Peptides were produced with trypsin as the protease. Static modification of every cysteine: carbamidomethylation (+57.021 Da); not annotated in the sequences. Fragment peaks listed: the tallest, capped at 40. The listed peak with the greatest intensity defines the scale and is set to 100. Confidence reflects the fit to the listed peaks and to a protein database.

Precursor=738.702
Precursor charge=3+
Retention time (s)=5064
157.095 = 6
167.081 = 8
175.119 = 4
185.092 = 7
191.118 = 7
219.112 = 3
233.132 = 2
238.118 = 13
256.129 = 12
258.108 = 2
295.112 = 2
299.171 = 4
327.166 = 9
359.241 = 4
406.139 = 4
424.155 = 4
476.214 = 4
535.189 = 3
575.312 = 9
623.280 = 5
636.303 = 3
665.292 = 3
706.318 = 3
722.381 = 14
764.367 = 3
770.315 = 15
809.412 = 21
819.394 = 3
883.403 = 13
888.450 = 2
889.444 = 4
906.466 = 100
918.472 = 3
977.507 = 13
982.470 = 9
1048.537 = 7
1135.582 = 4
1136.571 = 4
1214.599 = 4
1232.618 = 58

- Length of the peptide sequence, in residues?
  It contains 20 residues.

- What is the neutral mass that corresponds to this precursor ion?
  2213.084 Da, which is the difference m/z − 1.00728 multiplied by 3.

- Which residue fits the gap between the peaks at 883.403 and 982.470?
  Subtraction gives 99.067, which matches the residue mass of valine (V) (99.068).

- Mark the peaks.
  - 175.119: y1
- 359.241: y3
- 575.312: y5
- 722.381: y6
- 809.412: y7
- 906.466: y8
- 977.507: y9
- 1048.537: y10
- 1135.582: y11
- 1232.618: y12
- 219.112: b2
- 476.214: b4
- 623.280: b5
- 770.315: b6
- 883.403: b7
- 982.470: b8
- 888.450: y8-18
- 889.444: y8-17
- 1214.599: y12-18
- 706.318: b6-64
- 918.472: b8-64
- 191.118: a2
- 157.095: int(PS-28)
- 167.081: int(PS-18)
- 185.092: int(PS)
- 238.118: int(PSA-18)
- 256.129: int(PSA)
- 258.108: int(QE)
- 295.112: int(FM[Oxidation])
- 327.166: int(PSAA)
- 406.139: int(EFM[Oxidation]-18)
- 424.155: int(EFM[Oxidation])

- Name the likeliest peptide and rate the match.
  AFQEFM[Oxidation]IVPSAAPSFSEALR 99%